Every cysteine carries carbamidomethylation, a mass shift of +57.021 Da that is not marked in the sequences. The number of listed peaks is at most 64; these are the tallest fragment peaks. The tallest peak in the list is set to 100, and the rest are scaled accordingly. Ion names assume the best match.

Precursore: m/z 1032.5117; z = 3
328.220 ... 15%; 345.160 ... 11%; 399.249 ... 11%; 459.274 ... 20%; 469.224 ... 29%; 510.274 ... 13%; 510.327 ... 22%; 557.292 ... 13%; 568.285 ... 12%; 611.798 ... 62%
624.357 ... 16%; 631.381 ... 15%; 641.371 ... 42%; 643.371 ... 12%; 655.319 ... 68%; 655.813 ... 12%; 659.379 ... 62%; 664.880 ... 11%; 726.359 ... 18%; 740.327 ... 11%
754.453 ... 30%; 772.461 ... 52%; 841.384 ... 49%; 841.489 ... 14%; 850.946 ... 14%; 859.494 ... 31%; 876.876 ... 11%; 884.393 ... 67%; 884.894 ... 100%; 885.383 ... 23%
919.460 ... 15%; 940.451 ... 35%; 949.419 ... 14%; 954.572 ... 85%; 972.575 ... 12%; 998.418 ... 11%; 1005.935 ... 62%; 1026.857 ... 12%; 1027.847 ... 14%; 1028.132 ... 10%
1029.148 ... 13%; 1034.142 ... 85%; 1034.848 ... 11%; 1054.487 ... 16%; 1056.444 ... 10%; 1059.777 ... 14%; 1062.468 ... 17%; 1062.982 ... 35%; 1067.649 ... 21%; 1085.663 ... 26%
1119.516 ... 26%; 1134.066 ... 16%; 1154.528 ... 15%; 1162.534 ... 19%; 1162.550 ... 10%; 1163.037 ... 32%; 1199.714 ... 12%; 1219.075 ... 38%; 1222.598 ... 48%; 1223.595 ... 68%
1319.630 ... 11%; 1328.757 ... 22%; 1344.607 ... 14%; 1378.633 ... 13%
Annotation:
| m/z | ion |
|---|---|
| 469.224 | y3 |
| 568.285 | y4 |
| 655.319 | y5 |
| 726.359 | y6 |
| 841.384 | y7 |
| 940.451 | y8 |
| 1054.487 | y9 |
| 1222.598 | y11 |
| 611.798 | y11++ |
| 884.393 | y16++ |
| 1005.935 | y18++ |
| 1062.468 | y19++ |
| 1162.534 | y21++ |
| 1219.075 | y22++ |
| 328.220 | b3 |
| 659.379 | b6 |
| 772.461 | b7 |
| 859.494 | b8 |
| 972.575 | b9 |
| 1085.663 | b10 |
| 1199.714 | b11 |
| 1328.757 | b12 |
| 1378.633 | y13-H2O |
| 641.371 | b6-H2O |
| 754.453 | b7-H2O |
| 841.489 | b8-H2O |
| 954.572 | b9-H2O |
| 1067.649 | b10-H2O |
| 631.381 | a6 |
| 884.894 | y16++ M+1 |
| 1163.037 | y21++ M+1 |
| 1223.595 | y11 M+1 |
Top hit: TILMSIISLLNEPNCSSPANVDASVMYR
Confidence: 99%
Modified residues: only the fixed ones | Molecular formula: C132H219N35O44S3 | Theoretical neutral mass: 3094.5137 Da | Error: -0.1 ppm | Matched intensity: 69% | Backbone bonds with an ion: 16 of 27 | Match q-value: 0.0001 | Observed mass: 3094.513 Da | Order not fixed by the main ion series: T1-L3, M4-I6, P13-S17, P18-A19, M26-R28

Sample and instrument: Material from Adineta vaga was analysed. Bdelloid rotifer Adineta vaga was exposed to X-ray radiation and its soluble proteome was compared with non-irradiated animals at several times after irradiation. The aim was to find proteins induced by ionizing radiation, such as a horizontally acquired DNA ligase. Conditions of this sample: material: whole animal soluble protein extract. Proteins were subjected to digestion with trypsin. The spectra were recorded on timsTOF Pro.